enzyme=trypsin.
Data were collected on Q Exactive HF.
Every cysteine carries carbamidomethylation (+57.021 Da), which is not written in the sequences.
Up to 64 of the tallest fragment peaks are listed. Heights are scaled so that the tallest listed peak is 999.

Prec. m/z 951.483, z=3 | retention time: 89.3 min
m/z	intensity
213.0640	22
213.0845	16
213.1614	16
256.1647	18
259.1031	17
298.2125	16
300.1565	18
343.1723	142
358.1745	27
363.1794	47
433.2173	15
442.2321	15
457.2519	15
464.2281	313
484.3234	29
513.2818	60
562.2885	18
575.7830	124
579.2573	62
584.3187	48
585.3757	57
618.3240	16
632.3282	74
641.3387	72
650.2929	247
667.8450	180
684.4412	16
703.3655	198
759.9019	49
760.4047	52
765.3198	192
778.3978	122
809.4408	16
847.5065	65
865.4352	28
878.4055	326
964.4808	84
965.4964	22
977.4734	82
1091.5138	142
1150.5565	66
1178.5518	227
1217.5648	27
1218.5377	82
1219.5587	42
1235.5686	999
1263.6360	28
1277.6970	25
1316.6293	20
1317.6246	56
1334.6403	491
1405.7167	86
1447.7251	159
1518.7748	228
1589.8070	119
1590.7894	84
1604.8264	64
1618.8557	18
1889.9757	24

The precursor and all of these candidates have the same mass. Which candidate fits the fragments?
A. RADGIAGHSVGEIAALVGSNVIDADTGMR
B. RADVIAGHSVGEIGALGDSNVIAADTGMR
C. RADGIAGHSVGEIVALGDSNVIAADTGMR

Answer: A, RADGIAGHSVGEIAALVGSNVIDADTGMR. In terms of matched b and y ions, the counts are 29 for A, 6 for B and 17 for C.

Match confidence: confident, 99%
Peak annotations:
m/z 213.1614: int(LV)
m/z 256.1647: int(IAA)
m/z 259.1031: int(GSN)
m/z 300.1565: int(GEI)
m/z 343.1723: b3
m/z 358.1745: int(VGSN)
m/z 363.1794: y3
m/z 433.2173: b9²⁺
m/z 442.2321: int(NVID)
m/z 464.2281: y4
m/z 513.2818: b5
m/z 575.7830: b12²⁺
m/z 579.2573: y5
m/z 584.3187: b6
m/z 632.3282: b13²⁺
m/z 641.3387: b7
m/z 650.2929: y6
m/z 667.8450: b14²⁺
m/z 703.3655: b15²⁺
m/z 759.9019: b16²⁺
m/z 760.4047: b16²⁺ isotope
m/z 765.3198: y7
m/z 778.3978: b8
m/z 809.4408: b17²⁺
m/z 865.4352: b9
m/z 878.4055: y8
m/z 977.4734: y9
m/z 1091.5138: y10
m/z 1150.5565: b12
m/z 1178.5518: y11
m/z 1217.5648: y12-H2O
m/z 1218.5377: y12-NH3
m/z 1235.5686: y12
m/z 1263.6360: b13
m/z 1316.6293: y13-H2O
m/z 1317.6246: y13-NH3
m/z 1334.6403: y13
m/z 1405.7167: b15
m/z 1447.7251: y14
m/z 1589.8070: y16
Probable co-eluting peptide: LALPTESDNLYVTPLVR, charge 2, m/z 951.02; its peaks: b3 298.2125, y4 484.3234, y5 585.3757, y6 684.4412, y7 847.5065